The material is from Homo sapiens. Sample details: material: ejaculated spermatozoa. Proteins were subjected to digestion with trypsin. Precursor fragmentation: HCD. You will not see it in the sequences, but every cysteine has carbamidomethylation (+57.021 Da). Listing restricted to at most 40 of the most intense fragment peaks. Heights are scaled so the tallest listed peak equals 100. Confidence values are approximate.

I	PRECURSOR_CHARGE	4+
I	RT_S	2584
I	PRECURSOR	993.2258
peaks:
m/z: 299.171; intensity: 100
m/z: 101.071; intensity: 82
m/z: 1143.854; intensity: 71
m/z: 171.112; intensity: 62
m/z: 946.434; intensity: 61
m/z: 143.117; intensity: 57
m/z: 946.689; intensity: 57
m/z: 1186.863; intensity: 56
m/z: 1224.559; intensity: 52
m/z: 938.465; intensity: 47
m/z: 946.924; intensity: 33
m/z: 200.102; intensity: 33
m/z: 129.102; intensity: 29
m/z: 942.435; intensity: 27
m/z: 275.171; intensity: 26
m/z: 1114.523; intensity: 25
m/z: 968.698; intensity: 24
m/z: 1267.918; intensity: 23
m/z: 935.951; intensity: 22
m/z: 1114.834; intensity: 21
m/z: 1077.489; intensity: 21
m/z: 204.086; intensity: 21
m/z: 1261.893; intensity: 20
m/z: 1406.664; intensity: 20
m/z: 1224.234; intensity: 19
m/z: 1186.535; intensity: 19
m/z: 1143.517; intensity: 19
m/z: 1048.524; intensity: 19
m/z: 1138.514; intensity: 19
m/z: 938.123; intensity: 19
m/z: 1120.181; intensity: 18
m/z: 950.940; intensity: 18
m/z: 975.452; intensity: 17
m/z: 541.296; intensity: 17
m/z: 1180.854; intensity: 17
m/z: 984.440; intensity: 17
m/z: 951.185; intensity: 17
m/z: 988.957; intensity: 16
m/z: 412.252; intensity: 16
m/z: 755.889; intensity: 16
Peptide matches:
1. VAQLEAQCQEPCKDTVQIHDITGKDCQDIANKGAK picked at isotope +1 (prob. 20%)
2. VAQLEAQCQ[Deamidated]EPCKDTVQIHDITGKDCQDIANKGAK (prob. 15%)
3. VAQLEAQ[Deamidated]CQEPCKDTVQIHDITGKDCQDIANKGAK (prob. 15%)
4. VAQLEAQCQEPCKDTVQ[Deamidated]IHDITGKDCQDIANKGAK (prob. 5%)
5. other (prob. 45%)
Observed mass: 3968.874 Da (M+1 peak)
Interpreted peaks for the first candidate: y_3 at 275.171, y_17²⁺ at 935.951, y_25²⁺ at 1406.664, y_25³⁺ at 938.123, y_30³⁺ at 1143.517, y_31³⁺ at 1186.535, y_32³⁺ at 1224.234, b_2 at 171.112, b_3 at 299.171, b_4 at 412.252, b_5 at 541.296, y_1-H2O at 129.102, b_17-H2O²⁺ at 984.440, a_2 at 143.117, Q immonium at 101.071, y_25³⁺ isotope at 938.465, y_30³⁺ isotope at 1143.854, y_31³⁺ isotope at 1186.863, y_32³⁺ isotope at 1224.559